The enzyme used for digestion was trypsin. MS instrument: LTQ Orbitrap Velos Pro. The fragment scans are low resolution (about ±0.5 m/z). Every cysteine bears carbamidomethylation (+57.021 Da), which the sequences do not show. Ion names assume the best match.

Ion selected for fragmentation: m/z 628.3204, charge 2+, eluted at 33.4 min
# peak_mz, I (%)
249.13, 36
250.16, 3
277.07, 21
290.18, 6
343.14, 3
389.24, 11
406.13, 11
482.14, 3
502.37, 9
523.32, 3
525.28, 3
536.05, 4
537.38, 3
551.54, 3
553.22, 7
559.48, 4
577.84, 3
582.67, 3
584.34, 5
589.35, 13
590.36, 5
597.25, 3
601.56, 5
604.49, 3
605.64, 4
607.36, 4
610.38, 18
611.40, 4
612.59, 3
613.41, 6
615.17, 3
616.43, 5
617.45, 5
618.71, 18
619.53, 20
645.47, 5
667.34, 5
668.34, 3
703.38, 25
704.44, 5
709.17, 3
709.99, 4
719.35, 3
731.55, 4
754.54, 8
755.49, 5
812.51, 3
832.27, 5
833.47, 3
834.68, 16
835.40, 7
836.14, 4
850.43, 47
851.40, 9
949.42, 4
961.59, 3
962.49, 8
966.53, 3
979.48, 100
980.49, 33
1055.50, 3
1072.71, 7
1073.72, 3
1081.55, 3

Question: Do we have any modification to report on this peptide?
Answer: No.

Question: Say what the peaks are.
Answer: 249.13 (a2) | 277.07 (b2) | 290.18 (y2) | 389.24 (y3) | 406.13 (b3) | 502.37 (y4) | 525.28 (a4) | 553.22 (b4) | 589.35 (y5) | 590.36 (y5 isotope) | 619.53 (p-H2O++) | 667.34 (b5) | 668.34 (b5 isotope) | 703.38 (y6) | 704.44 (y6 isotope) | 754.54 (b6) | 755.49 (b6 isotope) | 850.43 (y7) | 851.40 (y7 isotope) | 949.42 (b8-NH3) | 962.49 (y8-NH3) | 966.53 (b8) | 979.48 (y8) | 980.49 (y8 isotope) | 1081.55 (b9)

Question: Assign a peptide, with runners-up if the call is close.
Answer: YIEFNSLVDR
ID confidence: 0.99

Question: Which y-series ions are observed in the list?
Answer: y2, y3, y4, y5, y6, y7 and y8.